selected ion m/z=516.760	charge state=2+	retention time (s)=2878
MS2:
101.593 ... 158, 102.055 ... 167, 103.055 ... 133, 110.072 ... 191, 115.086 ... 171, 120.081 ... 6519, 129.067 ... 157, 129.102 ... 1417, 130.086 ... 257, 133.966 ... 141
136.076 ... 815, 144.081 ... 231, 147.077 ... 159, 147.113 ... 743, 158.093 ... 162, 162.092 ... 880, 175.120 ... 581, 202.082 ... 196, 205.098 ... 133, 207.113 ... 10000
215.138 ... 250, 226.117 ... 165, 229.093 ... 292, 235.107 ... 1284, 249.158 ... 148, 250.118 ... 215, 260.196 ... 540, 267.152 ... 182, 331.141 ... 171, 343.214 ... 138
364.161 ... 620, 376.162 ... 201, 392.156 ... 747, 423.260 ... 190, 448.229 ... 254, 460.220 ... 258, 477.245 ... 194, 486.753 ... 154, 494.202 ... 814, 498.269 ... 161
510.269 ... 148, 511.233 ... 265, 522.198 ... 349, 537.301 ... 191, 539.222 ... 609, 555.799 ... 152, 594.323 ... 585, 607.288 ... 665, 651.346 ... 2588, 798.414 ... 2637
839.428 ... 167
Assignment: SFFGGNYIK
How sure: 0.99
Measured neutral mass: 1031.505 Da
Order not fixed by the main ion series: S1-F2
Peak labels:
  120.081 F immonium
  129.102 y1-H2O
  130.086 y1-NH3
  136.076 Y immonium
  147.113 y1
  205.098 FG internal
  207.113 a2
  229.093 GGN internal
  235.107 b2
  260.196 y2
  364.161 b3-H2O
  376.162 FGGN internal
  392.156 GGNY internal
  423.260 y3
  537.301 y4
  594.323 y5
  651.346 y6
  798.414 y7

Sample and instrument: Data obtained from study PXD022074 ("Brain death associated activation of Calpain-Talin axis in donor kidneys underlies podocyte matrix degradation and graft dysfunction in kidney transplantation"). The sample was obtained from Homo sapiens. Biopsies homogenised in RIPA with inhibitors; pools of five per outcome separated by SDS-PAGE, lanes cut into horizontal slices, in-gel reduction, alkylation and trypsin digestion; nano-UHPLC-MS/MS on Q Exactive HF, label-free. Recorded for this sample: run type: fraction series; material: kidney cortex biopsy, pooled; fraction: gel slice 12. The digest was prepared with trypsin. Measured on Q Exactive HF.